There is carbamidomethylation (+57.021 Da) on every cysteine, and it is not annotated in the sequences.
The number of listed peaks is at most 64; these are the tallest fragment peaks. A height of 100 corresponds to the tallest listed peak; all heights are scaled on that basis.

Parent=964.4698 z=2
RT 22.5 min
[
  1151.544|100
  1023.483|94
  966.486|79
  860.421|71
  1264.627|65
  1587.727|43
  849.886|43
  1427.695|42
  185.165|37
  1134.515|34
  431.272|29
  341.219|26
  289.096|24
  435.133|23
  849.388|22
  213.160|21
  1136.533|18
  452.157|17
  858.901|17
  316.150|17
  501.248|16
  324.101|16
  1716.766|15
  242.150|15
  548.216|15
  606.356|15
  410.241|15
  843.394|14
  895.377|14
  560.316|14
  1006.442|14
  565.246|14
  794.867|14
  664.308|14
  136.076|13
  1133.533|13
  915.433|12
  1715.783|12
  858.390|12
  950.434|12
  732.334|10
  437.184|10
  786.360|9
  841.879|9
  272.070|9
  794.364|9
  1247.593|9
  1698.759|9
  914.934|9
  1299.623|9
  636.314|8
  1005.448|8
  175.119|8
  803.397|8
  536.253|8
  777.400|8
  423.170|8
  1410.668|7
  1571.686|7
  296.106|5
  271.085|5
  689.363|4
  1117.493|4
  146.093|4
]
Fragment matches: {"y3+": 431.272, "y4+": 560.316, "y5+": 689.363, "y6+": 803.397, "y7+": 860.421, "y8+": 1023.483, "y9+": 1151.544, "y10+": 1264.627, "y11+": 1427.695, "y12+": 1587.727, "y12++": 794.364, "y13+": 1715.783, "y13++": 858.390, "y14++": 914.934, "b2+": 213.160, "b3+": 341.219, "b4+": 501.248, "b5+": 664.308, "b6+": 777.400, "y7-NH3+": 843.394, "y9-H2O+": 1133.533, "y9-NH3+": 1134.515, "y10-NH3+": 1247.593, "y11-NH3+": 1410.668, "y13-NH3+": 1698.759, "y13-H2O++": 849.388, "y13-NH3++": 849.886, "a2+": 185.165, "a5+": 636.314, "internal-IQ": 242.150, "internal-QC": 289.096, "internal-CY-CO": 296.106, "internal-CY": 324.101, "internal-CYI": 437.184, "internal-QCY": 452.157, "internal-IQCY": 565.246, "imm(Y)": 136.076, "y12++ isotope": 794.867, "y14++ isotope": 915.433}
First choice: VIQCYIQYGNEEQRK (confident)
Modifications: only the fixed ones
Bonds covered: 12 of 14
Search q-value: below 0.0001
Protein: Pumilio homolog 3 (PUM3, Q15397)
Protein's organism: Homo sapiens
Neutral mass: 1926.925 Da

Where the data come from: Source species: Homo sapiens. Experimental condition: strain: HEK293T; material: cells; treatment: paclitaxel (mitotic arrest); time: mitosis; medium: DMEM with 10% fetal bovine serum; extract: anti-FLAG immunoprecipitation, in-gel digest. For digestion, trypsin was used. Acquisition: HCD on Q Exactive HF.